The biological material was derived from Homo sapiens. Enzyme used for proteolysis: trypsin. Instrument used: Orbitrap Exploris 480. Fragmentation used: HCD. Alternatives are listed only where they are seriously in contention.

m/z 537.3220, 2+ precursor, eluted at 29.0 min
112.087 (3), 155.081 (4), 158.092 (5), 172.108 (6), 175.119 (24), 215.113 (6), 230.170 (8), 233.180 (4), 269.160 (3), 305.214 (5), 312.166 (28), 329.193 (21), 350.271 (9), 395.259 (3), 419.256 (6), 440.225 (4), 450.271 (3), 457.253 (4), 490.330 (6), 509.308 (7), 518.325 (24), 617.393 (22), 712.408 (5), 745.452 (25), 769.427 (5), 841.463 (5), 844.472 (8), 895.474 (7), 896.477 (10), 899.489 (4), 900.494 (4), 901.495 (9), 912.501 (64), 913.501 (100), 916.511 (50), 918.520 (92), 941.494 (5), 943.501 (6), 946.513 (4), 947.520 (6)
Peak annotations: {"y1": 175.12, "y3": 329.19, "y4": 457.25, "y7": 712.41, "b2": 419.26, "b3": 518.33, "b4": 617.39, "b5": 745.45, "y1-NH3": 158.09, "y2-NH3": 215.11, "y3-NH3": 312.17, "y4-NH3": 440.23, "a3": 490.33, "Imm-R-NH3": 112.09, "tag ion": 305.21}
Sequence: [+304.2071]-GGVVQPGR, 0.99
Mods: a TMTpro tag on the N-terminus
Monoisotopic mass: 1072.6314 Da
Cleavages seen: 6 of 7
Peptide ends: one end was not made by the enzyme
Order not shown by the fragments: P6-G7